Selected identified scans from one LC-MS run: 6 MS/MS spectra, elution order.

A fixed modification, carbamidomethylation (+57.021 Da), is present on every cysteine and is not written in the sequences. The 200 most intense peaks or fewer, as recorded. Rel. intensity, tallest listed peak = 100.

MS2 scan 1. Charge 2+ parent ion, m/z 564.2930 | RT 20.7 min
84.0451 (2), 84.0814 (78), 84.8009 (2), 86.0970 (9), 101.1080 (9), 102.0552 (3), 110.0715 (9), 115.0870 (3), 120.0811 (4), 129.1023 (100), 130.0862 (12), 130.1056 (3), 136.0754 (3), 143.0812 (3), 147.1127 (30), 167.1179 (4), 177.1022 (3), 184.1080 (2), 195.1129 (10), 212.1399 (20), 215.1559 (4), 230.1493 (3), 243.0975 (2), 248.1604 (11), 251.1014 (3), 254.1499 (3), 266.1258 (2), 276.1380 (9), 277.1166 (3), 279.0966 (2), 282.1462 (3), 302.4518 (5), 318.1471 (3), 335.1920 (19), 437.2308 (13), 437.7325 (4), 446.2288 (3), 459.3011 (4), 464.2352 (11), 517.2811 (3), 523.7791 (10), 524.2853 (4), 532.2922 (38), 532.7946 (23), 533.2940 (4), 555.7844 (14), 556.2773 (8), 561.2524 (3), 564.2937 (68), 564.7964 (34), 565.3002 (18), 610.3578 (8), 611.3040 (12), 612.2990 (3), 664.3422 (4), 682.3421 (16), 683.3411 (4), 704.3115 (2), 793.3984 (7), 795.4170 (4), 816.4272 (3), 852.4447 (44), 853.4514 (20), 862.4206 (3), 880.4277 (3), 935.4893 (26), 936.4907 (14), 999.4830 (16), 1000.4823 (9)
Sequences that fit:
  KM[+15.9949]GLAFESTK | 99%
Monoisotopic mass: 1126.5692 Da
Precursor error: +2.0 ppm
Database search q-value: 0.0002
Protein match: Apolipoprotein B-100 (APOB, P04114)
Identified fragments: 84.0451: imm. E-H2O | 84.0814: imm. K-NH3 | 86.0970: imm. L/I | 101.1080: a1 | 102.0552: imm. E | 120.0811: imm. F | 129.1023: y1-H2O | 130.0862: y1-NH3 | 130.1056: y1-H2O isotope | 147.1127: y1 | 212.1399: b2-CH4SO | 230.1493: y2-H2O | 248.1604: y2 | 276.1380: b2 | 318.1471: internal M[+15.9949]GL | 335.1920: y3 | 446.2288: y4-H2O | 464.2352: y4 | 517.2811: b5 | 532.2922: parent-CH4SO++ | 532.7946: parent-CH4SO++ isotope | 533.2940: parent-CH4SO++ 2nd isotope | 555.7844: parent-NH3++ | 564.2937: parent++ | 564.7964: parent++ isotope | 565.3002: parent++ 2nd isotope | 611.3040: y5 | 664.3422: b6 | 682.3421: y6 | 683.3411: y6 isotope | 793.3984: b7 | 795.4170: y7 | 816.4272: b8-CH4SO | 852.4447: y8 | 853.4514: y8 isotope | 862.4206: b8-H2O | 880.4277: b8 | 935.4893: y9-CH4SO | 936.4907: y9-CH4SO isotope | 999.4830: y9 | 1000.4823: y9 isotope

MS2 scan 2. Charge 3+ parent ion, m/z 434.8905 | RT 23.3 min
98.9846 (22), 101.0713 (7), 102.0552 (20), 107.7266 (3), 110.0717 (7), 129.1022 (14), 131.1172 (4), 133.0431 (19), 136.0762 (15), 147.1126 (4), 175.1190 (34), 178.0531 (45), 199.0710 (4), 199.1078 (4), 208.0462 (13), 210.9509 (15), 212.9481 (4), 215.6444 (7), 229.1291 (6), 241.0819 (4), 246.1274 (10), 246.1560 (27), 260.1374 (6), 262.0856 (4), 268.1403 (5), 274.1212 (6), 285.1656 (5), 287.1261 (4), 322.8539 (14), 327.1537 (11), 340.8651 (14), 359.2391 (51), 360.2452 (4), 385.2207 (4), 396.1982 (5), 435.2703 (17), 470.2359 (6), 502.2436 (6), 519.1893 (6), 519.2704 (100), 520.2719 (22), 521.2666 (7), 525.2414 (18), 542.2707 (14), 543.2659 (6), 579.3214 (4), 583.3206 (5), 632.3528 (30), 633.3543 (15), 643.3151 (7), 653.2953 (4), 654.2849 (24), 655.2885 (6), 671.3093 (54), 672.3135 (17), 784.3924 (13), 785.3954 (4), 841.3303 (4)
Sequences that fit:
  QRQEELCLAR | 99%
Monoisotopic mass: 1301.6510 Da
Precursor error: -1.0 ppm
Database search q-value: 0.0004
Protein match: Retinol-binding protein 4 (RBP4, P02753)
Identified fragments: 101.0713: a1 | 102.0552: imm. E | 133.0431: imm. C(cam) | 175.1190: y1 | 229.1291: y2-NH3 | 246.1274: internal LC-CO | 246.1560: y2 | 260.1374: y4++ | 268.1403: b2-NH3 | 274.1212: internal LC | 285.1656: b2 | 327.1537: b5-H2O++ | 359.2391: y3 | 360.2452: y3 isotope | 396.1982: b3-NH3 | 502.2436: y4-NH3 | 519.2704: y4 | 520.2719: y4 isotope | 525.2414: b4-NH3 | 542.2707: b4 | 632.3528: y5 | 633.3543: y5 isotope | 643.3151: a5 | 653.2953: b5-H2O | 654.2849: b5-NH3 | 655.2885: b5-NH3 isotope | 671.3093: b5 | 672.3135: b5 isotope | 784.3924: b6 | 785.3954: b6 isotope

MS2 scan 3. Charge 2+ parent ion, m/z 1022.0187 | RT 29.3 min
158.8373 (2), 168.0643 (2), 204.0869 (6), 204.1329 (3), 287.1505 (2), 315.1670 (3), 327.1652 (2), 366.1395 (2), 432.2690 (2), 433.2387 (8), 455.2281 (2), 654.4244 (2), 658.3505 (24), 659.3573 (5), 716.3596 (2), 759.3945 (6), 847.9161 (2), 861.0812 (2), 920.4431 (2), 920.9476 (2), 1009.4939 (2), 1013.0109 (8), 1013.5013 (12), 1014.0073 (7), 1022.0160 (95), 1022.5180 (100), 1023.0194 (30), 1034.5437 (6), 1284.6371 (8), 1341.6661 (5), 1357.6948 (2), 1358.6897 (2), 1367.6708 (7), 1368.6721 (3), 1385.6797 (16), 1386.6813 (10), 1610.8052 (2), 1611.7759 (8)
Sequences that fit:
  FRKPYNVESYTPQTQGK | 90%
Monoisotopic mass: 2042.0221 Da
Precursor error: +0.3 ppm
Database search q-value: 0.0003
Protein match: Complement component C8 beta chain (C8B, P07358)
Identified fragments: 204.1329: y2 | 287.1505: b2-NH3 | 315.1670: y3-NH3 | 327.1652: internal TPQ | 432.2690: b3 | 433.2387: y4 | 658.3505: y6 | 659.3573: y6 isotope | 759.3945: y7 | 847.9161: b14-NH3++ | 920.4431: b15++ | 920.9476: b15++ isotope | 1009.4939: y9 | 1013.0109: parent-H2O++ | 1013.5013: parent-NH3++ | 1014.0073: parent-NH3++ isotope | 1022.0160: parent++ | 1022.5180: parent++ isotope | 1023.0194: parent++ 2nd isotope | 1034.5437: b8 | 1284.6371: b10 | 1357.6948: a11 | 1358.6897: a11 isotope | 1367.6708: b11-H2O | 1368.6721: b11-H2O isotope | 1385.6797: b11 | 1386.6813: b11 isotope | 1610.8052: b13 | 1611.7759: y14

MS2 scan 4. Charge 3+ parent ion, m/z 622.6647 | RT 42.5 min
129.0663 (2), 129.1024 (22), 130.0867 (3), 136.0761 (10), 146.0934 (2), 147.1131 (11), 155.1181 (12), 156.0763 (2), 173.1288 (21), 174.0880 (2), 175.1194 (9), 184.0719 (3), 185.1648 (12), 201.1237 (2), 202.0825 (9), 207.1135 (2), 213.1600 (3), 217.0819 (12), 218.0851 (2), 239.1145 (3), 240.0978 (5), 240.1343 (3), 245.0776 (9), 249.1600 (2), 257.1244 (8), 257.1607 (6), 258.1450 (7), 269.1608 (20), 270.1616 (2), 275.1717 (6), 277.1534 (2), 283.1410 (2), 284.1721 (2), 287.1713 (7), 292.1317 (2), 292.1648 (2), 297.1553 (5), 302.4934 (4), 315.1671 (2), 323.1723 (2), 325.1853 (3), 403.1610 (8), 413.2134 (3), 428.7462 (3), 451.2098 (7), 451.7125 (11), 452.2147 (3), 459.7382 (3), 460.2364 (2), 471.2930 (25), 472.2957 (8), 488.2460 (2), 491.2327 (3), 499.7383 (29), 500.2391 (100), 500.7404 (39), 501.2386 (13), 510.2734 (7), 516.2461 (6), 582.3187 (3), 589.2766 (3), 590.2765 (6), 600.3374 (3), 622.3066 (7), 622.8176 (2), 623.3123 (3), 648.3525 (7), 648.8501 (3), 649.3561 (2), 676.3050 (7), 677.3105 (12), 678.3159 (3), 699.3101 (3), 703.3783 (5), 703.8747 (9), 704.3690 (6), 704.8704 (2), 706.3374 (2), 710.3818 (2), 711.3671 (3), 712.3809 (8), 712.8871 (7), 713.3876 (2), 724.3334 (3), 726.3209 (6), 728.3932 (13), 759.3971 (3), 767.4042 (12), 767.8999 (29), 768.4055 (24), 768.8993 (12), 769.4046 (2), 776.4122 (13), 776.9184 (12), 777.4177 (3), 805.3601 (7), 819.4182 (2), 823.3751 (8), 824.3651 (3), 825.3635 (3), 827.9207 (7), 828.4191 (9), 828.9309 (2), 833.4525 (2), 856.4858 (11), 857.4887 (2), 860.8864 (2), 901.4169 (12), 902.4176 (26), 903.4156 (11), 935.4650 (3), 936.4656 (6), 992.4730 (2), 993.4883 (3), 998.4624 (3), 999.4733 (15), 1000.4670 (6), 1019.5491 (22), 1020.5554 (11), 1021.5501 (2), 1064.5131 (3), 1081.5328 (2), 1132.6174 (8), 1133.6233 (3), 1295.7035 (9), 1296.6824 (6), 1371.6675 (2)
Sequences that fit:
  GGSIQQYIYKQEPVQK | 99%
Monoisotopic mass: 1864.9683 Da
Precursor error: +2.1 ppm
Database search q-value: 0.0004
Protein match: Proteoglycan 4 (PRG4, Q92954)
Identified fragments: 129.1024: y1-H2O | 130.0867: y1-NH3 | 136.0761: imm. Y | 147.1131: y1 | 174.0880: a3 | 184.0719: b3-H2O | 202.0825: b3 | 257.1607: y2-H2O | 258.1450: y2-NH3 | 275.1717: y2 | 287.1713: a4 | 297.1553: b4-H2O | 315.1671: b4 | 325.1853: internal PVQ | 428.7462: y7++ | 471.2930: y4 | 472.2957: y4 isotope | 510.2734: y8++ | 582.3187: y5-H2O | 600.3374: y5 | 648.3525: y10++ | 648.8501: y10++ isotope | 649.3561: y10++ 2nd isotope | 703.3783: y11-H2O++ | 703.8747: y11-NH3++ | 710.3818: y6-H2O | 711.3671: y6-NH3 | 712.3809: y11++ | 712.8871: y11++ isotope | 713.3876: y11++ 2nd isotope | 728.3932: y6 | 767.4042: y12-H2O++ | 767.8999: y12-NH3++ | 768.4055: y12-NH3++ isotope | 776.4122: y12++ | 776.9184: y12++ isotope | 777.4177: y12++ 2nd isotope | 856.4858: y7 | 857.4887: y7 isotope | 992.4730: b9-H2O | 1019.5491: y8 | 1020.5554: y8 isotope | 1021.5501: y8 2nd isotope | 1132.6174: y9 | 1133.6233: y9 isotope | 1295.7035: y10

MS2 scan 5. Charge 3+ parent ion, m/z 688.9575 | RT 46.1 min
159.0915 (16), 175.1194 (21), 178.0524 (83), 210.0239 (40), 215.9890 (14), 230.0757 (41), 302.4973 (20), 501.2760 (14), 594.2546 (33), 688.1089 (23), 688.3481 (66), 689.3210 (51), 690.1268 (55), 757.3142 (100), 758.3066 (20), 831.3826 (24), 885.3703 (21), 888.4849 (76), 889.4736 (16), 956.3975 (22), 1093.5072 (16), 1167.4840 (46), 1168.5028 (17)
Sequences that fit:
  GGDVASM[+15.9949]YTPNAQYCQMR | 90%
Monoisotopic mass: 2063.8499 Da
Precursor error: +0.4 ppm
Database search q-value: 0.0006
Protein match: Plasma kallikrein (KLKB1, P03952)
Identified fragments: 175.1194: y1 | 230.0757: b3 | 594.2546: y4 | 757.3142: y5 | 885.3703: y6 | 956.3975: y7 | 1167.4840: y9

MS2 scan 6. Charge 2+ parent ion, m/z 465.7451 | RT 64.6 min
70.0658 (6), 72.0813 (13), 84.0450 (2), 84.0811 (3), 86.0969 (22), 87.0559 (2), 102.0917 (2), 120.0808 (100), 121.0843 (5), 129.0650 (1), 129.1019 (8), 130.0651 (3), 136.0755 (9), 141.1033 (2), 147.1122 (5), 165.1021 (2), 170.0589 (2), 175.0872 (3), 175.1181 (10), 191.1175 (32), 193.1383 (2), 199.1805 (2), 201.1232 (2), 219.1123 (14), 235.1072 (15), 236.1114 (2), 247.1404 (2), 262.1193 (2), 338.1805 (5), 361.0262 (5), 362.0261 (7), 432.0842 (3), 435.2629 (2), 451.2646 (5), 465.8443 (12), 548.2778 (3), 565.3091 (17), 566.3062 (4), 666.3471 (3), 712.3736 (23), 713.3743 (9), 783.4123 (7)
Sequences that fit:
  FAFNLYR | 99%
Monoisotopic mass: 929.4759 Da
Precursor error: -0.3 ppm
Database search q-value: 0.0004
Identified fragments: 86.0969: imm. L/I | 87.0559: imm. N | 120.0808: imm. F | 121.0843: imm. F isotope | 136.0755: imm. Y | 175.1181: y1 | 191.1175: a2 | 219.1123: b2 | 262.1193: internal FN | 338.1805: y2 | 451.2646: y3 | 548.2778: y4-NH3 | 565.3091: y4 | 712.3736: y5 | 713.3743: y5 isotope | 783.4123: y6

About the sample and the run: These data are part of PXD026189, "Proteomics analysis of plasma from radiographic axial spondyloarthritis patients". organism=Homo sapiens. Sample conditions: material: depleted plasma; time: baseline; treatment: none (pre-treatment); clinical group: axial spondyloarthritis, non-responder. Digested with trypsin. Spectrometer: Q Exactive HF.